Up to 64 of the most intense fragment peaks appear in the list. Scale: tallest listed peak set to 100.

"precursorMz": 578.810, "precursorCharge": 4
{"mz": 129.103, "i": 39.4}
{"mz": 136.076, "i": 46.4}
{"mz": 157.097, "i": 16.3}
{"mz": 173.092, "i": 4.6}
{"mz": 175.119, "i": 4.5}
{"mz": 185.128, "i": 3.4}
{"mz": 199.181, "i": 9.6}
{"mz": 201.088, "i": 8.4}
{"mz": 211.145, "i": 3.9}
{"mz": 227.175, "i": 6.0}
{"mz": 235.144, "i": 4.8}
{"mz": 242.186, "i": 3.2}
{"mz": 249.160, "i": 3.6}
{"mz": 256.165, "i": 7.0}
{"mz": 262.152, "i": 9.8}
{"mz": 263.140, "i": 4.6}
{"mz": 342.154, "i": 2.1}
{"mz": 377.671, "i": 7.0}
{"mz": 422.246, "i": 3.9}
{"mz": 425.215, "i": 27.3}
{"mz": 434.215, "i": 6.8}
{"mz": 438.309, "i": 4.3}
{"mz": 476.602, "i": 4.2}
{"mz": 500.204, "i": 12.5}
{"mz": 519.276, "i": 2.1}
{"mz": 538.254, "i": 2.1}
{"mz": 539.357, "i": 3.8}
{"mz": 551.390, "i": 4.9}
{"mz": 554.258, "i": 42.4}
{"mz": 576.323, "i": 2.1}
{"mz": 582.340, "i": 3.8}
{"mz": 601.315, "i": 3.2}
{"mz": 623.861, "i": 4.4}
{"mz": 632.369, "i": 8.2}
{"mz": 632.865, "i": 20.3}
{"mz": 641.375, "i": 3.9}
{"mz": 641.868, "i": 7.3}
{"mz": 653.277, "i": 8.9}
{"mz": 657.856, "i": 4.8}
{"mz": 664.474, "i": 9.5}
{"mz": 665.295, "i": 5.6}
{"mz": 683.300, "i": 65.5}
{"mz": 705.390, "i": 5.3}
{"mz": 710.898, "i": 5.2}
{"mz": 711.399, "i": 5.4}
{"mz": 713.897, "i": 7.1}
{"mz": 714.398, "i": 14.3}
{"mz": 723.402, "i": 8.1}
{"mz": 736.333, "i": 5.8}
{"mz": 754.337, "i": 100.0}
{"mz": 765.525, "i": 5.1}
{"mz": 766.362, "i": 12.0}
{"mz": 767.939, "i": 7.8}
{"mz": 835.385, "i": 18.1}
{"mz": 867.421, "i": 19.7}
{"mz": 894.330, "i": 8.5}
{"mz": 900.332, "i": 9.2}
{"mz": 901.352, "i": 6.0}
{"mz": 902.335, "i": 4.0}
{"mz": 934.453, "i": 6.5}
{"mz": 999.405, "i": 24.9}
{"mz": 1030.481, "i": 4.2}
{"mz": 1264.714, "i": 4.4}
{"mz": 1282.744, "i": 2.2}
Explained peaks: 175.119: y1+ | 262.152: y2+ | 425.215: y3+ | 554.258: y4+ | 683.300: y5+ | 342.154: y5++ | 754.337: y6+ | 377.671: y6++ | 867.421: y7+ | 434.215: y7++ | 1030.481: y8+ | 227.175: b2+ | 551.390: b5+ | 664.474: b6+ | 765.525: b7+ | 641.375: b12++ | 665.295: y5-H2O+ | 736.333: y6-H2O+ | 582.340: b11-NH3++ | 1264.714: b12-NH3+ | 632.369: b12-H2O++ | 632.865: b12-NH3++ | 713.897: b13-H2O++ | 714.398: b13-NH3++ | 199.181: a2+ | 173.092: internal AT | 185.128: internal IA | 201.088: internal AE | 242.186: internal IK | 438.309: internal IKPV | 136.076: immonium Y
Call: IIKPVLTQESATYIAEEYSR as its M+1 isotope
ID confidence: leaning, 80%
Alternative assignments: IIKPVLTQ[+0.9840]ESATYIAEEYSR (doubtful, 10%)
A deamidated peptide is hard to tell from a heavier isotope of the unmodified one.
Taxon: Homo sapiens

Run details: Biological source: Homo sapiens. Proteolysis was carried out with trypsin. Fragmented using HCD.